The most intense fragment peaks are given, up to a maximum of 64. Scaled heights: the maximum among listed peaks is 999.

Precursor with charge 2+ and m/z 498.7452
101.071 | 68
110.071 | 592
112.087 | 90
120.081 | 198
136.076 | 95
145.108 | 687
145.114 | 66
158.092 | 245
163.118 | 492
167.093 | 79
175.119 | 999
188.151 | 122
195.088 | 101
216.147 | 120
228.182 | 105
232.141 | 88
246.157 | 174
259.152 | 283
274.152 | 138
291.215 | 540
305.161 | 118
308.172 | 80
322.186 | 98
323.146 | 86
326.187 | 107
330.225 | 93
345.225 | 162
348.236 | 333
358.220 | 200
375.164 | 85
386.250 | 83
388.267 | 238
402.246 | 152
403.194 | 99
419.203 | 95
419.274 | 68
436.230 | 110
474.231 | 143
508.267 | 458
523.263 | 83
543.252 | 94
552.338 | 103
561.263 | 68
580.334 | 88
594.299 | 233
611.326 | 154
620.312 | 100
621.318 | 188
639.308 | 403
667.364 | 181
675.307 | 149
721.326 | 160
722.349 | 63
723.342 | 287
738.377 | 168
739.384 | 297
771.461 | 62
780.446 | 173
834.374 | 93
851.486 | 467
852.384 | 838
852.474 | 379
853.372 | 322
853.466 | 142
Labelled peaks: 112.087 is immonium R-NH3 | 120.081 is immonium F | 145.108 is whole tag | 158.092 is y1-NH3+ | 175.119 is y1+ | 246.157 is a1+ | 274.152 is b1+ | 305.161 is y2-NH3+ | 322.186 is y2+ | 403.194 is b2+ | 419.203 is y3-NH3+ | 436.230 is y3+ | 474.231 is b3+ | 523.263 is y4+ | 543.252 is b4-H2O+ | 561.263 is b4+ | 594.299 is y5+ | 675.307 is b5+ | 723.342 is y6+
Best candidate: (itraq4)-EEASNFR (99%)
Formula: C39[13C]3H65N12[15N]O15
Calculated mass: 995.4794 Da
Error: -3.6 ppm
Intensity explained: 31%
Cleavages seen: 6 of 6
Taxon: Mus musculus
Observed mass: 995.476 Da

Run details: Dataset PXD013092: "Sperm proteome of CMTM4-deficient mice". Source organism: Mus musculus. Digestion enzyme: trypsin. Spectra from Q Exactive.